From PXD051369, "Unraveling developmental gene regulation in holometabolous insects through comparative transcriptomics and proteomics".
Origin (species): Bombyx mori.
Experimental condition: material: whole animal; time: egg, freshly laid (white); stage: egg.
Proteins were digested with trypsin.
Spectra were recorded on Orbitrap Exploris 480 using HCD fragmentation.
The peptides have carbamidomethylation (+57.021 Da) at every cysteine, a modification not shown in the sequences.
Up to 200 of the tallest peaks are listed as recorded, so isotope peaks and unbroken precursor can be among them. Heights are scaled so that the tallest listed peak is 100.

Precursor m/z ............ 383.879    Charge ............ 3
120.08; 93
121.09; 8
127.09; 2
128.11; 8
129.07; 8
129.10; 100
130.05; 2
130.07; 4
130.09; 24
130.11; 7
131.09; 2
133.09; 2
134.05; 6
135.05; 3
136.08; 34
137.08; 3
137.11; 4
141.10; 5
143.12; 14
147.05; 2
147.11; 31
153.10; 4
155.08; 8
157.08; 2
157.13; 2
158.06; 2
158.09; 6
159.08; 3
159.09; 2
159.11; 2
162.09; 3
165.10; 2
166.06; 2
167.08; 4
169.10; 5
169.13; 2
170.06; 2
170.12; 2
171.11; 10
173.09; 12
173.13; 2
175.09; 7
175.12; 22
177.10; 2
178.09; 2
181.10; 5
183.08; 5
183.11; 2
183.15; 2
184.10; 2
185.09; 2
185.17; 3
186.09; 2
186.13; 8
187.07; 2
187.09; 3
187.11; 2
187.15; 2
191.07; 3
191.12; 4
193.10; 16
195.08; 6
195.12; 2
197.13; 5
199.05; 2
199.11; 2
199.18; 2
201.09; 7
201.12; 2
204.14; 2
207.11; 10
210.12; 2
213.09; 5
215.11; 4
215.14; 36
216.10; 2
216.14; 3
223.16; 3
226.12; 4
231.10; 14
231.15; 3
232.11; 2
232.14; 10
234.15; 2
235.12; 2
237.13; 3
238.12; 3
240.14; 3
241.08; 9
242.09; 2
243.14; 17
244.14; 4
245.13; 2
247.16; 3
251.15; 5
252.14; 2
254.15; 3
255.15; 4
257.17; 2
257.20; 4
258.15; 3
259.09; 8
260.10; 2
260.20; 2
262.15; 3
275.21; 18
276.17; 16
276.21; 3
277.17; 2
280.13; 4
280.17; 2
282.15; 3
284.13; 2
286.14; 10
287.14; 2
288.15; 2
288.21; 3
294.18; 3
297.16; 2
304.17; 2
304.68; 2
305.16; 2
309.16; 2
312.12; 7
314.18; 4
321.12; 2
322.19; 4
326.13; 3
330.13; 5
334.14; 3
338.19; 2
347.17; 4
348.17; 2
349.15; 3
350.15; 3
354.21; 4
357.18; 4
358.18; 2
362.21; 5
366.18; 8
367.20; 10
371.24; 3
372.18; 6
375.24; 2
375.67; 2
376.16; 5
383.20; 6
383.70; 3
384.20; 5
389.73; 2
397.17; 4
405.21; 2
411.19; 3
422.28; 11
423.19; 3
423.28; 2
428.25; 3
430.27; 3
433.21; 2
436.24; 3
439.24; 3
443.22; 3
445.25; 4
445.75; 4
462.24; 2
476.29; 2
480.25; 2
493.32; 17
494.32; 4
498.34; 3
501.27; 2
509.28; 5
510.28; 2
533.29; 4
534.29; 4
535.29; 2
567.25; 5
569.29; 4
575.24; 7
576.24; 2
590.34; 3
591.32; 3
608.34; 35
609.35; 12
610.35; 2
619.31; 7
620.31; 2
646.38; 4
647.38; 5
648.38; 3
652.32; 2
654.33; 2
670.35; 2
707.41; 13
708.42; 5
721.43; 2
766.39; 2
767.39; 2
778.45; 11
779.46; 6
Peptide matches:
1. LEEAVDAFKK, very high
Calculated monoisotopic mass: 1148.6077 Da; Share of listed intensity explained: 46%; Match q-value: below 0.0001; Observed mass: 1148.615 Da; Order not shown by the fragments: L1-E2
Explained peaks: 129.10 y1-H2O+, 120.08 immonium F, 215.14 a2+, 608.34 y5+, 147.11 y1+, 130.09 y1-NH3+, 275.21 y2+, 493.32 y4+, 243.14 b2+, 707.41 y6+, 609.35 y5+ M+1, 778.45 y7+, 422.28 y3+, 286.14 int AVD, 121.09 immonium F M+1, 312.12 int EEA-H2O, 779.46 y7+ M+1, 372.18 b3+, 708.42 y6+ M+1, 330.13 int EEA, 494.32 y4+ M+1, 445.25 y8-H2O++, 357.18 int AVDA, 257.20 y2-H2O+, 244.14 b2+ M+1, 445.75 y8-H2O++ M+1, 354.21 y6++, 247.16 y4++, 590.34 y5-H2O+, 216.14 a2+ M+1, 443.22 b4+, 334.14 int DAF, 591.32 y5-NH3+, 276.21 y2+ M+1, 287.14 int AVD M+1, 389.73 y7++, 304.68 y5++, 462.24 int DAFK, 358.18 int AVDA M+1, 131.09 y1-NH3+ M+1, 423.28 y3+ M+1, 610.35 y5+ M+2, 476.29 y4-NH3+, 433.21 int VDAF